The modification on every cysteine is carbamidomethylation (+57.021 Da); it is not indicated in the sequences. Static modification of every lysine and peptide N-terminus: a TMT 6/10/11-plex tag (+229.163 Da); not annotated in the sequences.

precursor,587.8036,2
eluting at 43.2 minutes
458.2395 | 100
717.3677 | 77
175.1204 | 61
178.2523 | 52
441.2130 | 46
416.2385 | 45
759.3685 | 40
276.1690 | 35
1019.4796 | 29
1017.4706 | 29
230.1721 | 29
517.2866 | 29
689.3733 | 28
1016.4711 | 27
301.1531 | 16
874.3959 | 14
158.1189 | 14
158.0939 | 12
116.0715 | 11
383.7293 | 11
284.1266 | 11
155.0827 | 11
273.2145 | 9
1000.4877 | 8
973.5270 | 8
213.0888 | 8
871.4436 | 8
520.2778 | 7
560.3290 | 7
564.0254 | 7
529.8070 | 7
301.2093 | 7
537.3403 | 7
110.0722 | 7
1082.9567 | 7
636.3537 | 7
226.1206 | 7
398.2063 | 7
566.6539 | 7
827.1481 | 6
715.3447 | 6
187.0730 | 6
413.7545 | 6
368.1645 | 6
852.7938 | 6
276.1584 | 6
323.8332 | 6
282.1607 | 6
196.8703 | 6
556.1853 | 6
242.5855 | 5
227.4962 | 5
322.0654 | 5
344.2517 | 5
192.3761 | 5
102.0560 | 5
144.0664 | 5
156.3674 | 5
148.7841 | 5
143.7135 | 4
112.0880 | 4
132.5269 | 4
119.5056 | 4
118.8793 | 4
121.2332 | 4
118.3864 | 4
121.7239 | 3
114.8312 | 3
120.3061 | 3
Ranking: {"ADTAEPGER": 0.99}
Formula: C45[13C]4H80N13[15N]O19
Theoretical neutral mass: 1173.5829 Da
Error: +8.3 ppm
Intensity explained: 55%
Backbone bonds with an ion: 6 of 8
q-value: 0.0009
Protein match: ATP synthase epsilon chain (atpC, B8FZ33)
Measured neutral mass: 1173.593 Da
Residues whose order the peaks leave open: A4-E5, P6-G7
Matched peaks: E immonium (102.06) | R-NH3 immonium (112.09) | internal PG (155.08) | y1-NH3 (158.09) | y1 (175.12) | internal GE (187.07) | whole tag (230.17) | a1 (273.21) | internal EPG (284.13) | b1 (301.21) | b2 (416.24) | y4-NH3 (441.21) | y4 (458.24) | b3 (517.29) | a5 (689.37) | b5 (717.37) | y7 (759.37) | b7 (871.44) | y8 (874.40) | b8 (1000.49)

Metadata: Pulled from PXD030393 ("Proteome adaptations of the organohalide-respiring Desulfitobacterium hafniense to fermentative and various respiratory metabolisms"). Species: Desulfitobacterium hafniense DCB-2. Sample conditions: strain: DCB-2; material: cells; extract: OFF-Gel peptide fraction; fraction: 01. enzyme=trypsin. For these measurements the instrument was Orbitrap Fusion Lumos and fragmentation was done by HCD.